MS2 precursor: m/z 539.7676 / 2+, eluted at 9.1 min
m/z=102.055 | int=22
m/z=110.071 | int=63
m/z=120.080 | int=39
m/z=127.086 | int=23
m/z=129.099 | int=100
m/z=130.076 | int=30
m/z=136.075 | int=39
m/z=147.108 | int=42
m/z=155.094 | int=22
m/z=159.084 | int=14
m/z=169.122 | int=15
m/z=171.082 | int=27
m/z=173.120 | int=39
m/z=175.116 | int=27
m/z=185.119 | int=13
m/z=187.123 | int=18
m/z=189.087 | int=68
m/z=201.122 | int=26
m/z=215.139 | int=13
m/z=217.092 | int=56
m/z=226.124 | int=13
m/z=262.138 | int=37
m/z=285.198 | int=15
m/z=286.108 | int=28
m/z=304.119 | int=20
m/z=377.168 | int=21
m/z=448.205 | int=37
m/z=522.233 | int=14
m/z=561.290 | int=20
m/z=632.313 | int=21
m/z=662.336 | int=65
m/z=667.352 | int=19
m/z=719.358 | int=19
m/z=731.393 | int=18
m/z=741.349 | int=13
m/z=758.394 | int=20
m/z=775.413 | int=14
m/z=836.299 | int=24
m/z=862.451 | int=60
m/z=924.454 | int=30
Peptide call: SESITIAN[Deamidated]DK
Certainty: confident
Modifications: deamidation on N8
Monoisotopic mass: 1077.5190 Da
Mass error: +1.5 ppm
Explained intensity: 34%
Backbone bonds with an ion: 7 of 9
Neutral mass: 1077.521 Da
Residues whose order the peaks leave open: S1-E2, D9-K10
Peak annotations: a2 = 189.09, y6 = 662.34, y8 = 862.45, y2 = 262.14, y4 = 448.21, b3-18 = 286.11, imm E = 102.06, y3 = 377.17, b3 = 304.12, y7-17 = 758.39, y5 = 561.29, y7 = 775.41

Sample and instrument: Enzyme used for proteolysis: trypsin.